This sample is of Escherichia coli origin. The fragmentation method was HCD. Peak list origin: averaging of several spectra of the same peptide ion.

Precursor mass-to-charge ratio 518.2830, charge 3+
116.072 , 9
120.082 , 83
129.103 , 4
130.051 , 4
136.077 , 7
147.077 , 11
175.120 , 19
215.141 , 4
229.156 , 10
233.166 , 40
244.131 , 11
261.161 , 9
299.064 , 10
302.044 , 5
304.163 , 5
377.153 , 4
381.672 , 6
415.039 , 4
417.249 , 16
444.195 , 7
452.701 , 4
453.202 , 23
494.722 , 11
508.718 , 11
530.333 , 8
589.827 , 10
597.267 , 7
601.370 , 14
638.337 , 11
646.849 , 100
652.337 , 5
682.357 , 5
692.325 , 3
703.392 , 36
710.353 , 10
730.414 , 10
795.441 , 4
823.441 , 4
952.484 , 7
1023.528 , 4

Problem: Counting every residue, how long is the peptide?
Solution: Number of residues: 13.

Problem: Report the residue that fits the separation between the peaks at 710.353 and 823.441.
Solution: The spacing comes out at 113.088. That corresponds to leucine or isoleucine (L/I), residue mass 113.084.

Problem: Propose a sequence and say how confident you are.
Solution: FLNAEIIEAILER with a sodium ion in place of a proton (+21.982 Da); the site is not settled
Confidence: 99%

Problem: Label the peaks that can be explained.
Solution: 120.082: immonium F, 175.120: y1, 233.166: a2, 261.161: b2, 304.163: y2, 417.249: y3, 530.333: y4, 589.827: y10^2, 597.267: b5, 601.370: y5, 638.337: y11-17^2, 646.849: y11^2, 682.357: a6, 703.392: y12^2, 710.353: b6, 730.414: y6, 795.441: a7, 823.441: b7, 952.484: b8, 1023.528: b9

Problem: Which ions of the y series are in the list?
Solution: y1, y2, y3, y4, y5, y6, y10, y11 and y12.

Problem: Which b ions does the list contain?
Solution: b2, b5, b6, b7, b8 and b9.

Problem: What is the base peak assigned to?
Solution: Ion: y11^2. m/z: 646.849. Corresponds to the last 11 residues (NAEIIEAILER), charge 2+.

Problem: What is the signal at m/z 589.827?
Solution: Peak m/z 589.827 -> y10^2: the last 10 residues (AEIIEAILER), charge 2+.